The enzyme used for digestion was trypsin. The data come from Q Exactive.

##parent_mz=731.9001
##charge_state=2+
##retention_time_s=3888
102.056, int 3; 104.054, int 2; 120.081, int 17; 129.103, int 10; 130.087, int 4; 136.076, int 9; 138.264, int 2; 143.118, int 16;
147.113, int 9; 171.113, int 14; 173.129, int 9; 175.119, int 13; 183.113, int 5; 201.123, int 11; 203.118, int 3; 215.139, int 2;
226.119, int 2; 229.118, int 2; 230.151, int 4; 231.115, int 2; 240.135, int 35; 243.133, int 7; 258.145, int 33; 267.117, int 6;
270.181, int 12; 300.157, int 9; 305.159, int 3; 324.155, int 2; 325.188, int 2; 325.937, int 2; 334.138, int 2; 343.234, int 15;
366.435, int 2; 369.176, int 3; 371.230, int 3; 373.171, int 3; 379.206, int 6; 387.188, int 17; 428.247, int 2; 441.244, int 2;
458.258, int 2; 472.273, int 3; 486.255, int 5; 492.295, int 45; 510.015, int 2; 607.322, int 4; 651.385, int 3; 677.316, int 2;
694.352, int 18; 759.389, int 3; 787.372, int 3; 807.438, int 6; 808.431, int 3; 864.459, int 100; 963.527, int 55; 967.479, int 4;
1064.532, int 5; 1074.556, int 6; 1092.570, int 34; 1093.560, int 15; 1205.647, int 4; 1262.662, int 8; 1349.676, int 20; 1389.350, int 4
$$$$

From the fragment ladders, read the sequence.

The precursor m/z of 731.9001 at charge 2+ translates to a neutral mass of 1461.786 Da.

y-ion ladder, read starting at the C-terminus, from H2O plus a proton (19.018):
y1 175.119: +156.101 = R
y3 379.206: +204.087 = a gap consistent with F + G
y4 492.295: +113.089 = L/I
y5 607.322: +115.027 = D
y6 694.352: +87.030 = S
y7 807.438: +113.086 = L/I
y8 864.459: +57.021 = G
y9 963.527: +99.068 = V
y10 1092.570: +129.043 = E
y11 1205.647: +113.077 = L/I
Delta mass, final y ion to intact peptide (MH+): 257.15 = a gap consistent with E + K, or R + T

For the b series, read from the N-terminus and start from a proton (1.007):
b2 201.123: +200.116 = a gap consistent with L/I + S, or T + V
b3 258.145: +57.022 = G
b4 371.230: +113.085 = L/I

What the steps support is <200.116>GLEVGLSDL<204.087>R; they leave the rest open. Leu and Ile weigh the same, so both are written L.

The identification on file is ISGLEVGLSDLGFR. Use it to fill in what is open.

- IS: calculated 200.116, observed 200.116
- GF: calculated 204.090, observed 204.087
The peptide's calculated mass is 1461.783 Da.

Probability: 99%
Identified fragments: 175.119 is y1, 379.206 is y3, 492.295 is y4, 607.322 is y5, 694.352 is y6, 807.438 is y7, 864.459 is y8, 963.527 is y9, 1092.570 is y10, 1205.647 is y11, 201.123 is b2, 258.145 is b3, 371.230 is b4, 305.159 is y2-NH3, 1074.556 is y10-H2O, 183.113 is b2-H2O, 240.135 is b3-H2O, 173.129 is a2, 230.151 is a3, 343.234 is a4, 143.118 is internal-GL-CO, 171.113 is internal-GL, 215.139 is internal-LE-CO, 229.118 is internal-EV, 243.133 is internal-LE, 270.181 is internal-VGL, 300.157 is internal-GLE, 373.171 is internal-GLSD, 387.188 is internal-SGLE, 102.056 is immonium E, 120.081 is immonium F